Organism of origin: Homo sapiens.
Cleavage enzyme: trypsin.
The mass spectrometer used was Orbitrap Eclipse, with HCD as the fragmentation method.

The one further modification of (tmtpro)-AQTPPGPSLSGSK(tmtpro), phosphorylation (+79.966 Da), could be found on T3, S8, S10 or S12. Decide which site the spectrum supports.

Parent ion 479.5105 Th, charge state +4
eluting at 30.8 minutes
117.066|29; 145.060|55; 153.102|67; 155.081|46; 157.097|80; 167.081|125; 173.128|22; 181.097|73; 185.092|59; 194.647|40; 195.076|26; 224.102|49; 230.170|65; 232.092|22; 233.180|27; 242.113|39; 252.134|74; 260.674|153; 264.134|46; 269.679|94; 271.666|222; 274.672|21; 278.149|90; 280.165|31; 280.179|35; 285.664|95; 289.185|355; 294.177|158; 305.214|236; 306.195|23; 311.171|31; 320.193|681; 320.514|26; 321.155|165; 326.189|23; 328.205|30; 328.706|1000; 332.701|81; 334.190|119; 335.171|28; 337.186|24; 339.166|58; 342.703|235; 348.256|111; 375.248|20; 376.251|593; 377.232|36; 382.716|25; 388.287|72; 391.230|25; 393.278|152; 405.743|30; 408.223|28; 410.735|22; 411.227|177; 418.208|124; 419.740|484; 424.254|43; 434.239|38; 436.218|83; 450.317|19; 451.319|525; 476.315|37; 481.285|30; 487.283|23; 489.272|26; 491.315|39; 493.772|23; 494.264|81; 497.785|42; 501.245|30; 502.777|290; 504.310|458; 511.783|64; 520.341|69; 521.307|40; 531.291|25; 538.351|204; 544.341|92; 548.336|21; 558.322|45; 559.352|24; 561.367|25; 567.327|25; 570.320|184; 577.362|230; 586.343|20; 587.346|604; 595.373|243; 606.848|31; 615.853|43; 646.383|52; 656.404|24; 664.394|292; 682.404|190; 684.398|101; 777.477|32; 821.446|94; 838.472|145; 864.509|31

Putting the modification on T3 matches y9++ at 567.327 and y10++ at 615.853; putting it on S8 does not. T3, not S10, is consistent with y9++ at 567.327, y10++ at 615.853 and y4+ at 682.404. y2+ at 538.351, y3+ at 595.373 and y4+ at 682.404 can be explained by T3 but not by S12. (tmtpro)-AQT(ph)PPGPSLSGSK(tmtpro), with T3 as the site.

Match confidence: 0.99
Marked peaks: 587.346 b3-H3PO4+ | 376.251 b1+ | 451.319 y1+ | 504.310 b2+ | 289.185 y3-H2O++ | 664.394 y4-H2O+ | 595.373 y3+ | 305.214 tag ion | 577.362 y3-H2O+ | 538.351 y2+ | 682.404 y4+ | 260.674 y2-H2O++ | 838.472 b6-H3PO4+ | 167.081 internal PS-H2O | 348.256 a1+ | 684.398 b4-H3PO4+ | 269.679 y2++ | 436.218 internal PPGPS | 332.701 y4-H2O++ | 157.097 internal PS-CO | 252.134 internal PPG | 520.341 y2-H2O+ | 185.092 internal PS | 339.166 internal PGPS | 145.060 internal SG | 224.102 internal GPS-H2O | 155.081 internal PG | 558.322 y9-H2O++ | 615.853 y10++ | 242.113 internal GPS | 476.315 a2+ | 777.477 y5-H2O+ | 864.509 y6-H2O+ | 606.848 y10-H2O++ | 481.285 y7-H2O++ | 117.066 internal SG-CO | 567.327 y9++ | 487.283 b2-NH3+ | 232.092 internal SGS